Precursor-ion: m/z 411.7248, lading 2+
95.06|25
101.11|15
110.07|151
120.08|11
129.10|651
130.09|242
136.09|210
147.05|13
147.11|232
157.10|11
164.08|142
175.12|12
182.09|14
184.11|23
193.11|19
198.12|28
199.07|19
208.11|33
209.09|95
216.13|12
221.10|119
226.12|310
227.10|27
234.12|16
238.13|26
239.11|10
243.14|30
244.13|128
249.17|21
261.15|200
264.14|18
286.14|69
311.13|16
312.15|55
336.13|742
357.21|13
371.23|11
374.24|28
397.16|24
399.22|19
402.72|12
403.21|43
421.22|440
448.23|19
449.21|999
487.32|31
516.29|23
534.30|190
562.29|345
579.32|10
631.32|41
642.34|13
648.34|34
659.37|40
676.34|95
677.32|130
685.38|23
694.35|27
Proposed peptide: [Delta:H(2)C(2)]-HGDLLNK (90%)
Precursor mass error: -5.5 ppm
From protein: Acyl-(Acyl-carrier-protein) desaturase (Fjoh_0968, A5FLC3)
Organism: Flavobacterium johnsoniae
Precursor neutral mass: 821.435 Da
Residues whose order the peaks leave open: none
Annotation:
mz,ion
449.21,b4
336.13,b3
129.10,y1-18
421.22,a4
562.29,b5
130.09,y1-17
147.11,y1
136.09,a1
261.15,y2
534.30,a5
110.07,immonium H
164.08,b1
244.13,y2-17
221.10,b2
676.34,b6
286.14,GDL internal
403.21,p-17^2
659.37,y6
648.34,a6
487.32,y4
243.14,y2-18
374.24,y3
399.22,GDLL internal
193.11,a2
101.11,immonium K
357.21,y3-17
642.34,y6-17
402.72,p-18^2

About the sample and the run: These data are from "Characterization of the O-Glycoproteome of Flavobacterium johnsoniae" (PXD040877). Organism of origin: Flavobacterium johnsoniae UW101. Sample conditions: strain: UW101; material: soluble fraction; extract: SDS-PAGE gel bands, trypsin digest. The peptides come from proteins digested with trypsin. The experiment used Orbitrap Fusion Lumos as its mass spectrometer.